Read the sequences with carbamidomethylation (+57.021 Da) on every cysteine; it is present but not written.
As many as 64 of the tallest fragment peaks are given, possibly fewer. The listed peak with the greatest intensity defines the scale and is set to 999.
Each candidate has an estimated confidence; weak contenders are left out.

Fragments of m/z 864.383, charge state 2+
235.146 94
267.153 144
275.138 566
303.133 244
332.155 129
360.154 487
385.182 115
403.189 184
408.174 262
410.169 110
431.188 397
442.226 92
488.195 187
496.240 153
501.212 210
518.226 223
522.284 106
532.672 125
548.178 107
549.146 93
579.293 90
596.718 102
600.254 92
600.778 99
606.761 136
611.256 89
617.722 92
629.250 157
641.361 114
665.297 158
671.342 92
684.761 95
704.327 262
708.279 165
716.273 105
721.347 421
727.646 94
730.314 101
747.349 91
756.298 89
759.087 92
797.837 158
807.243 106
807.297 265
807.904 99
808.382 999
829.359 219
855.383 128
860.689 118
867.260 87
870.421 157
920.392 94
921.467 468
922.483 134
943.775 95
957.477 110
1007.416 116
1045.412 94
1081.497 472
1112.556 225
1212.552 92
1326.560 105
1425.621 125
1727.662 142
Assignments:
y4: 496.240
y6: 721.347
y7: 808.382
y8: 921.467
y9: 1081.497
y13: 1425.621
b2: 303.133
b3: 360.154
b4: 431.188
b5: 518.226
b7: 807.297
b8: 920.392
b9: 1007.416
y6-NH3: 704.327
b6-H2O: 629.250
a2: 275.138
a3: 332.155
parent-H2O++: 855.383
Best hit: (+26.02)-EFGASECISPQDFSK [0.90]
Modified residues: an acetaldehyde adduct on the N-terminus | Calculated mass: 1726.7509 Da | Share of listed intensity explained: 50% | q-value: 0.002 | Protein: Alcohol dehydrogenase class-3 (Adh5, P28474) | Location: 234-248 | Taxon: Mus musculus | Measured neutral mass: 1726.751 Da | Order not fixed by the main ion series: E1-F2, P10-Q11, D12-K15

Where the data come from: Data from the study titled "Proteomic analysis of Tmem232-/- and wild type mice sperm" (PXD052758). Sample origin: Mus musculus. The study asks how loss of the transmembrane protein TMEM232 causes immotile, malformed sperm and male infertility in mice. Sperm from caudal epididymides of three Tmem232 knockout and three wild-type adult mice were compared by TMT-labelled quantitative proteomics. Proteolysis: trypsin. Acquisition instrument: timsTOF Pro. Fragments with a clear isotope pattern were recalculated as singly charged ions.